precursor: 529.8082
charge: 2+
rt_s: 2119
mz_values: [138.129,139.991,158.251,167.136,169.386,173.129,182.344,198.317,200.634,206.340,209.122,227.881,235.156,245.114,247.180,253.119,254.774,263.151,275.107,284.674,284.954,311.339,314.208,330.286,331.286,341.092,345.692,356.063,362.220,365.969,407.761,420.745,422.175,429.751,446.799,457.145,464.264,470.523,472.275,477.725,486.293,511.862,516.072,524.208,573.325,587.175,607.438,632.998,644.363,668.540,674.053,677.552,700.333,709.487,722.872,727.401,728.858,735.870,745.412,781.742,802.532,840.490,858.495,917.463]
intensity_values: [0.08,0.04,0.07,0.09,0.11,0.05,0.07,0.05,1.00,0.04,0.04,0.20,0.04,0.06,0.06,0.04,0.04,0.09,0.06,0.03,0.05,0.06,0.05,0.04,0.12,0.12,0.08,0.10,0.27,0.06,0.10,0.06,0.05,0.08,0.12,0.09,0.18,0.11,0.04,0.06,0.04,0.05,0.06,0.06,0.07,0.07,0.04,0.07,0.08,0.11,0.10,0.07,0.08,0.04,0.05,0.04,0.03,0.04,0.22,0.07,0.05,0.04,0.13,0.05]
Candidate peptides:
  SLITATPDLK, probability 99%
PTMs: none | Molecular formula: C47H83N11O16 | Calculated mass: 1057.6019 Da | Bonds covered: 5 of 9 | Precursor neutral mass: 1057.602 Da | Specificity: one end was not made by the enzyme | Order not shown by the fragments: S1-L2, P7-K10
Fragment annotation: 472.28: y4, 573.33: y5 +T, 644.36: y6 +A, 745.41: y7 +T, 858.50: y8 +I, 429.75: y8++, 314.21: b3 +SLI, 486.29: b5 +TA, 727.40: y7-H2O, 840.49: y8-H2O, 420.75: y8-H2O++, 173.13: a2

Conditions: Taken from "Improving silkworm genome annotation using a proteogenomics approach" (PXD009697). The sample was sourced from Bombyx mori. Proteogenomic reannotation of the silkworm genome using about 9.8 million mass spectra pooled from earlier proteomics analyses of many silkworm tissues (silk glands, gonads, head, brain, endocrine glands, hemolymph, fat body, embryo) of domestic silkworm and posterior silk gland of wild silkworm. Spectra were searched to find new genes, splice variants and corrected gene models. The digestion used trypsin. Analysis was carried out on LTQ Orbitrap.